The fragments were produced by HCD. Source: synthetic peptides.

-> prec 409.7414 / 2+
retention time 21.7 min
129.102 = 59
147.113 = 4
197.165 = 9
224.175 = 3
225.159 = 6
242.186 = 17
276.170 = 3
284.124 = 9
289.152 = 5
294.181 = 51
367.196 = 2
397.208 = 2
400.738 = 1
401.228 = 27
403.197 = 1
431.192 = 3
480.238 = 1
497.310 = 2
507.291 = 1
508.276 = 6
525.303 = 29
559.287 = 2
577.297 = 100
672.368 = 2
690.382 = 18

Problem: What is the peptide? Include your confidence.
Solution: KLPADFK (prob. 0.99)

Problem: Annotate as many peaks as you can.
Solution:
y1 147.113
y2 294.181
y5 577.297
y5(2+) 289.152
y6 690.382
b2 242.186
b5 525.303
b6 672.368
y1-H2O 129.102
y2-H2O 276.170
y5-H2O 559.287
b2-H2O 224.175
b2-NH3 225.159
b5-H2O 507.291
b5-NH3 508.276
a5 497.310
precursor-H2O(2+) 400.738
precursor-NH3(2+) 401.228
internal PAD 284.124
internal LPAD 397.208
internal PADF 431.192

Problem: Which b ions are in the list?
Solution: b2, b5 and b6.

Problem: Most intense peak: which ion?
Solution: The signal at m/z 577.297 corresponds to y5, namely the last 5 residues (PADFK), charge 1+.